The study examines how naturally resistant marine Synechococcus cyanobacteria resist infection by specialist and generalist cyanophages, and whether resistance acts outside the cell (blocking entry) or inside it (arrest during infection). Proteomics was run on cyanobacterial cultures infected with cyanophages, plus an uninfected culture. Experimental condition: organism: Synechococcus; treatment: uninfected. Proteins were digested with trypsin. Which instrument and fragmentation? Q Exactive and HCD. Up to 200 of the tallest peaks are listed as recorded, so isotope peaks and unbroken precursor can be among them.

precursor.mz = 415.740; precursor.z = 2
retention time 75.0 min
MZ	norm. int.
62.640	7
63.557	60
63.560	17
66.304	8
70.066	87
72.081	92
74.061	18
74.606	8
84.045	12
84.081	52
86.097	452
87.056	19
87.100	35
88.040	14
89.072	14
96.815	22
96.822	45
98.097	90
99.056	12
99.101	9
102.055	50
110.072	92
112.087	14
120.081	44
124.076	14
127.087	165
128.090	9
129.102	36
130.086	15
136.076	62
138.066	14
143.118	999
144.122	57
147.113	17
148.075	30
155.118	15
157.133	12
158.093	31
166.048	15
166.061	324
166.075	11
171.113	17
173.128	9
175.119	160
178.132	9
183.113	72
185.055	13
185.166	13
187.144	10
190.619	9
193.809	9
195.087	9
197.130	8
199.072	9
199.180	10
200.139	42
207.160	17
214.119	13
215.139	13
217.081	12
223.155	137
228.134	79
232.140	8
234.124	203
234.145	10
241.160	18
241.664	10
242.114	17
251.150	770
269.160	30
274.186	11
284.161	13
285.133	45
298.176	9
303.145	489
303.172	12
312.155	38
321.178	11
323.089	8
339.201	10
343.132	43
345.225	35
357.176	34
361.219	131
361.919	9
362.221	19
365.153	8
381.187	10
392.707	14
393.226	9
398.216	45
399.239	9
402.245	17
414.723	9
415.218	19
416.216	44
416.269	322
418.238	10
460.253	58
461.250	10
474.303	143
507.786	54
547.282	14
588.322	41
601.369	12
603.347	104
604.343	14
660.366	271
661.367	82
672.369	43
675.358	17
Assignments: 175.119 y1 +R, 274.186 y2 +V, 361.219 y3 +S, 474.303 y4 +I, 603.347 y5 +E, 660.366 y6 +G, 171.113 b1 +[+57.0215]-L, 228.134 b2 +G, 357.176 b3 +E, 158.093 y1-17, 143.118 a1, 200.139 a2, 72.081 Imm-V, 84.045 Imm-E-18, 86.097 Imm-L/I, 102.055 Imm-E, 112.087 Imm-R-17, 87.100 Imm-L/I iso1, 144.122 a1 iso1, 362.221 y3 iso1, 661.367 y6 iso1
Proposed peptide: [+57.0215]-LGEISVR [90%]
PTMs: carbamidomethylation on the N-terminus
Molecular formula: C35H63N11O12
Monoisotopic mass: 829.4658 Da
Share of listed intensity explained: 40%
Neutral mass: 829.465 Da